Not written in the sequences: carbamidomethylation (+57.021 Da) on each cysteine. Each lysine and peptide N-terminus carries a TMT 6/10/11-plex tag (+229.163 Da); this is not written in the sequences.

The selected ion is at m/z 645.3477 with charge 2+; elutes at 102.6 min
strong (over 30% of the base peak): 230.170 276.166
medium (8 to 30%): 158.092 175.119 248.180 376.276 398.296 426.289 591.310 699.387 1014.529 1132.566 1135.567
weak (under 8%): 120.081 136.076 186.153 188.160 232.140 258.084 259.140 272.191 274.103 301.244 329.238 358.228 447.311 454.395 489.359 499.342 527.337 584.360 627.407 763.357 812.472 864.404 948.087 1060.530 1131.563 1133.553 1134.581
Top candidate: PVTGDLSDTR [99%]
Precursor error: -1.3 ppm; Matched intensity: 73%; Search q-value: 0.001; From protein: Splicing factor 3B subunit 3 (SF3B3, Q15393); Protein positions: 681-690; Organism: Homo sapiens; Neutral mass: 1288.681 Da
Interpreted peaks: 158.092 = y1-NH3 | 175.119 = y1 | 230.170 = tag ion | 259.140 = y2-NH3 | 274.103 = TGD internal | 276.166 = y2 | 398.296 = a2 | 426.289 = b2 | 499.342 = a3 | 527.337 = b3 | 584.360 = b4 | 591.310 = y5 | 699.387 = b5 | 763.357 = y7 | 812.472 = b6 | 864.404 = y8 | 1014.529 = b8

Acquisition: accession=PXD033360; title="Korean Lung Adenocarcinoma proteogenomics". Species of origin: Homo sapiens. Conditions of this sample: material: lung tissue; clinical group: never-smoker lung adenocarcinoma without EGFR or ALK alteration; extract: tryptic peptides, high-pH reversed-phase fraction, global proteome; fraction: 4. Digestion of the proteins employed trypsin. The measurements used Q Exactive as the mass spectrometer and HCD for fragmentation.